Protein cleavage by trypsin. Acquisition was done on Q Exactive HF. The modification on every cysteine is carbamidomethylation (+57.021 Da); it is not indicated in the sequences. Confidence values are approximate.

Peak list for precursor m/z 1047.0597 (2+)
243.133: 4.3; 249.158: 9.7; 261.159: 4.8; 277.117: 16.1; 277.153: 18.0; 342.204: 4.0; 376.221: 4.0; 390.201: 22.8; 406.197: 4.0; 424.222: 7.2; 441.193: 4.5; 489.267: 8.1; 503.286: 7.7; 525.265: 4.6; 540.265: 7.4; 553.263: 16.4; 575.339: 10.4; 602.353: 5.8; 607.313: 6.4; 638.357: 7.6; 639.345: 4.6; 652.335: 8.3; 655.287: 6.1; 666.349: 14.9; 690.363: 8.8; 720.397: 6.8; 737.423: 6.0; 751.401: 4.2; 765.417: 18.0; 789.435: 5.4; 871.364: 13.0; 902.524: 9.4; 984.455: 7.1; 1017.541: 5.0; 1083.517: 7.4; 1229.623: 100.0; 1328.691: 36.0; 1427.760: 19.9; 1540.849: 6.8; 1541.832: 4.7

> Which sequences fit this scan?
YLFELVVPDDLVDTDIVK (99%)

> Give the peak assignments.
1229.623 [y11], 1328.691 [y12], 390.201 [internal LFE], 1427.760 [y13], 277.153 [b2], 765.417 [b6], 553.263 [b4], 277.117 [internal FE], 666.349 [b5], 575.339 [y5], 249.158 [a2], 902.524 [y8], 690.363 [y6], 489.267 [internal FELV], 503.286 [internal LFEL], 638.357 [a5], 540.265 [internal PDDLV], 424.222 [b3], 1540.849 [y14], 655.287 [internal PDDLVD], 737.423 [a6], 789.435 [y7], 1017.541 [y9], 261.159 [internal LF], 243.133 [internal EL], 342.204 [internal ELV]

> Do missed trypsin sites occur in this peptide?
Zero missed sites.

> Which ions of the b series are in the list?
b2, b3, b4, b5 and b6.